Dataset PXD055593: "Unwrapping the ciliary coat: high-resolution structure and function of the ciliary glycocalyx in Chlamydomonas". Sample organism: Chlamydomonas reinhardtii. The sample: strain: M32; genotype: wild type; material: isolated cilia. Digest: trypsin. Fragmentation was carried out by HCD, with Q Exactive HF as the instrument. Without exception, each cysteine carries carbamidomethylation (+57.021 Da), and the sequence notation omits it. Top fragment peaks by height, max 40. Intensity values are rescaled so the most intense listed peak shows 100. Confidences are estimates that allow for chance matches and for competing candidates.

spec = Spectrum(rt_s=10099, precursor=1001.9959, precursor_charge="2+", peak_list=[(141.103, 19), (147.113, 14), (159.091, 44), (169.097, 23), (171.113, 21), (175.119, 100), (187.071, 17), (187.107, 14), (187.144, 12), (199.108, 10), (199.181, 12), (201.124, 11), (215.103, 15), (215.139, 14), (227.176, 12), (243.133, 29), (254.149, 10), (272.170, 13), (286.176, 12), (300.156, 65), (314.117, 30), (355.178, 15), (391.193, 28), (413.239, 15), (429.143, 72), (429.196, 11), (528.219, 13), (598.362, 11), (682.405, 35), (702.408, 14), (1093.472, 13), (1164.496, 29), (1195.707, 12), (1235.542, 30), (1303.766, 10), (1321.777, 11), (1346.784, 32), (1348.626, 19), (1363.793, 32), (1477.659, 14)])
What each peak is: 175.12 -> y1; 391.19 -> y3; 1093.47 -> y10; 1164.50 -> y11; 1235.54 -> y12; 1348.63 -> y13; 1477.66 -> y14; 171.11 -> b2; 300.16 -> b3; 413.24 -> b4
Peptide call: LGELLELAAQAEAMGDTDR
ID confidence: 99%
Formula: C83H139N23O32S | Calculated mass: 2001.9677 Da | Share of listed intensity explained: 36% | Cleavages seen: 10 of 18 | Order not fixed by the main ion series: L1-G2, Q10-D16, T17-D18